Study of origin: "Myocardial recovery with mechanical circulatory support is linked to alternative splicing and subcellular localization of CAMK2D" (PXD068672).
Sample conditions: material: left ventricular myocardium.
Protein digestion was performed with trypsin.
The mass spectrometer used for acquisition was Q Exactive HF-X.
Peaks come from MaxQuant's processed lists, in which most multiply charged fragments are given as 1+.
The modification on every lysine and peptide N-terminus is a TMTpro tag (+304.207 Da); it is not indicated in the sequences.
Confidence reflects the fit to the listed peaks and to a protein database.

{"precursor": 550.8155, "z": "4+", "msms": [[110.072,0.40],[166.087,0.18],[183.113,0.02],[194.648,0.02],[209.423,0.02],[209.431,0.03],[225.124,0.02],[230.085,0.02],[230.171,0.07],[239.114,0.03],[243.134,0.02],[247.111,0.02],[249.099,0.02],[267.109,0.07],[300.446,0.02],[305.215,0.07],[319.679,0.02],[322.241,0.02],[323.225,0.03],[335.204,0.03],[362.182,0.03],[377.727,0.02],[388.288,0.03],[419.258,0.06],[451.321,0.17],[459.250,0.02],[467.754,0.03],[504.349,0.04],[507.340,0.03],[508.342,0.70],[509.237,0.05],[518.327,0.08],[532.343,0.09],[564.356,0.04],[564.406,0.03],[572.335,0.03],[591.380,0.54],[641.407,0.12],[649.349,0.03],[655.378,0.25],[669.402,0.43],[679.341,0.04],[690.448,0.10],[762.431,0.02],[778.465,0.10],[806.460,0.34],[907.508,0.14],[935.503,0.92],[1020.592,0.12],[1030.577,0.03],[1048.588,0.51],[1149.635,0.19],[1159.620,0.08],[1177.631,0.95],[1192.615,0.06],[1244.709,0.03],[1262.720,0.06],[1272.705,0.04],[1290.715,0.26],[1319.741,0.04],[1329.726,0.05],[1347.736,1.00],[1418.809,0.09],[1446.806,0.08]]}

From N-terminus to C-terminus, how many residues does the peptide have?
The peptide is 14 residues long.

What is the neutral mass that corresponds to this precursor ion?
2199.233 Da, the result of (m/z minus 1.00728) times 4.

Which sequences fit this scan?
NLHHELELGVVM[Oxidation]GK
Match probability: 99%

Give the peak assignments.
ion	m/z
imm(H)	110.072
internal EL-H2O	225.124
internal HE-CO	239.114
internal EL	243.134
internal VM[Oxidation]	247.111
internal HE-H2O	249.099
internal HE	267.109
cleaved tag	305.215
y_3-NH3^2	319.679
b_3^2	335.204
y_4^2	377.727
b_1	419.258
y_1	451.321
b_5-H2O^2	459.250
a_2	504.349
y_2	508.342
internal HELE	509.237
b_2	532.343
y_3-CH4SO	591.380
a_3	641.407
y_3	655.378
b_3	669.402
y_4-CH4SO	690.448
a_4	778.465
b_4	806.460
a_5	907.508
b_5	935.503
a_6	1020.592
b_6-H2O	1030.577
b_6	1048.588
a_7	1149.635
b_7-H2O	1159.620
b_7	1177.631
a_8	1262.720
b_8-H2O	1272.705
b_8	1290.715
a_9	1319.741
b_9-H2O	1329.726
b_9	1347.736
a_10	1418.809
b_10	1446.806

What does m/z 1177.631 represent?
Identity of m/z 1177.631: b_7 - the first 7 residues (NLHHELE), charge 1+.

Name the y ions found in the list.
y1, y2, y3 and y4.

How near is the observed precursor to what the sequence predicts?
Error in ppm: -0.1 (calculated m/z 550.8156).

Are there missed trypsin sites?
No missed sites.